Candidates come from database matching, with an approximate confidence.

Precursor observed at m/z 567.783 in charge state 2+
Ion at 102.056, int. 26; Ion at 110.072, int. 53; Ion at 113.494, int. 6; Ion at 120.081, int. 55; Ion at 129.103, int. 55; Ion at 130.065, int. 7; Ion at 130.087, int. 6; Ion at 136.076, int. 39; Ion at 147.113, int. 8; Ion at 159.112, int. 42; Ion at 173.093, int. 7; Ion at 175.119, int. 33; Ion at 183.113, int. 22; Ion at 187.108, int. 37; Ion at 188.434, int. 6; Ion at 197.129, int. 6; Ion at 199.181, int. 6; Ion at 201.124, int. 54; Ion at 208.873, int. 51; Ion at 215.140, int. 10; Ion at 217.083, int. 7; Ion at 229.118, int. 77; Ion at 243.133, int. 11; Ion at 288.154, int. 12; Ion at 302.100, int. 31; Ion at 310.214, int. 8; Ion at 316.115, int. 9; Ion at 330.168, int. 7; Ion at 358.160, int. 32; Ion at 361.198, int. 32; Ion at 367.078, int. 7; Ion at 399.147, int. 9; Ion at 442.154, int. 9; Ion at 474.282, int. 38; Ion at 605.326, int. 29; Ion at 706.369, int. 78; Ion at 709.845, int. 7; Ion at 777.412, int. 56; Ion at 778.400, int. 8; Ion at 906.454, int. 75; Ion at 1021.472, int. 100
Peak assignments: 102.056 Imm-E; 173.093 int AT; 175.119 y1; 201.124 a2; 229.118 b2; 316.115 int DEA; 330.168 a3; 358.160 b3; 361.198 y2; 474.282 y3; 605.326 y4; 706.369 y5; 777.412 y6; 906.454 y7; 1021.472 y8
Best candidate: IDEATMIWR
Assignment confidence: near certain, 99%
Modifications: none
Elemental formula: C50H79N13O15S
Theoretical neutral mass: 1133.5539 Da
Bonds covered: 8 of 8
Neutral mass: 1133.551 Da
Order not fixed by the main ion series: none

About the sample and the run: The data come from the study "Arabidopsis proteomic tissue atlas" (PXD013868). Organism of origin: Arabidopsis thaliana. Atlas of the proteome and phosphoproteome of 30 tissues of Arabidopsis thaliana Col-0, with protein complex profiling by size-exclusion chromatography in leaf, flower and root, and a seed protein chase experiment with cycloheximide or MG132 over 8 to 24 h. Each sample was deeply fractionated offline, so runs are fractions of samples. The sample: strain: Columbia-0; genotype: wild type. Enzyme: trypsin. Mass spectrometer: Q Exactive HF. Fragmentation method: HCD.